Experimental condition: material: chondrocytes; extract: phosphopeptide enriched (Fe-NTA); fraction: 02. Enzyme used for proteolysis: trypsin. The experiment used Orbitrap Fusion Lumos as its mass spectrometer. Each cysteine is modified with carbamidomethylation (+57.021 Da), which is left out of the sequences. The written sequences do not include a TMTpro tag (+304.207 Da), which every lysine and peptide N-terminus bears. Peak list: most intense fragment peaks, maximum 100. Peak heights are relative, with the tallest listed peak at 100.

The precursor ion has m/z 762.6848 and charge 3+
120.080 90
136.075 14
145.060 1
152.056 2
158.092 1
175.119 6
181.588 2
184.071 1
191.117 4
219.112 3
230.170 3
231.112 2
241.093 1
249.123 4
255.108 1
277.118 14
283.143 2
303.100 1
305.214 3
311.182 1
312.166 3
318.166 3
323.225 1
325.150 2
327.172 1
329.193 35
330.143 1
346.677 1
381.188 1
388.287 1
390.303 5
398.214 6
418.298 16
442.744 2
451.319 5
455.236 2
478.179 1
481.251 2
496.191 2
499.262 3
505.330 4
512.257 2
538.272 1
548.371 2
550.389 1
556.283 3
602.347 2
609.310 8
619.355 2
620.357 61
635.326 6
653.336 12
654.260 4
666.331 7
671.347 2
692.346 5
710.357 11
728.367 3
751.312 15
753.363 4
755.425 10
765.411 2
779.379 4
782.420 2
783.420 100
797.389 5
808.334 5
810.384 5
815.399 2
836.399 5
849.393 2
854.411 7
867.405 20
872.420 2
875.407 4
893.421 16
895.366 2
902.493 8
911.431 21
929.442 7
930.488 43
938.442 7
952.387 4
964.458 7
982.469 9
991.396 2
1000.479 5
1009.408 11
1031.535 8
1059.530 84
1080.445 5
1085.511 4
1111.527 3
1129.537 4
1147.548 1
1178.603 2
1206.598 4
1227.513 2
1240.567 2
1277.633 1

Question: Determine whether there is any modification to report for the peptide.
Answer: Yes, list phosphorylation on S16.

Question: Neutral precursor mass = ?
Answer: Multiplying (m/z − 1.00728) by 3 gives a neutral mass of 2285.033 Da.

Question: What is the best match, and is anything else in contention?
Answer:
1) ISDYFEFAGGSGPGTS[+79.9663]PGR [0.99]

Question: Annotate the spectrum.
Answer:
* 175.12 = y1
* 329.19 = y3
* 496.19 = y4
* 654.26 = y6
* 751.31 = y7
* 808.33 = y8
* 895.37 = y9
* 952.39 = y10
* 1009.41 = y11
* 1080.45 = y12
* 1227.51 = y13
* 418.30 = b1
* 505.33 = b2
* 620.36 = b3
* 783.42 = b4
* 930.49 = b5
* 1059.53 = b6
* 1206.60 = b7
* 1277.63 = b8
* 158.09 = y1-NH3
* 311.18 = y3-H2O
* 312.17 = y3-NH3
* 398.21 = y4-H3PO4
* 478.18 = y4-H2O
* 499.26 = y5-H3PO4
* 556.28 = y6-H3PO4
* 653.34 = y7-H3PO4
* 327.17 = y7-H3PO4 2+
* 710.36 = y8-H3PO4
* 797.39 = y9-H3PO4
* 854.41 = y10-H3PO4
* 911.43 = y11-H3PO4
* 991.40 = y11-H2O
* 982.47 = y12-H3PO4
* 1129.54 = y13-H3PO4
* 602.35 = b3-H2O
* 765.41 = b4-H2O
* 390.30 = a1
* 755.43 = a4
* 902.49 = a5
* 1031.54 = a6
* 1178.60 = a7
* 145.06 = internal GS
* 191.12 = internal FA-CO
* 219.11 = internal FA
* 249.12 = internal FE-CO
* 277.12 = internal FE
* 120.08 = immonium F
* 136.08 = immonium Y
* 305.21 = intact tag

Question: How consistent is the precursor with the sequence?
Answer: The theoretical value, m/z 762.6848, yields a relative error of 0.0 ppm.

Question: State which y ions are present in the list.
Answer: y1, y3, y4, y6, y7, y8, y9, y10, y11, y12 and y13.

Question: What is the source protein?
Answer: Isoform 2 of Serine/threonine-protein kinase tousled-like 2 (Tlk2, O55047-2), residues 84 to 102.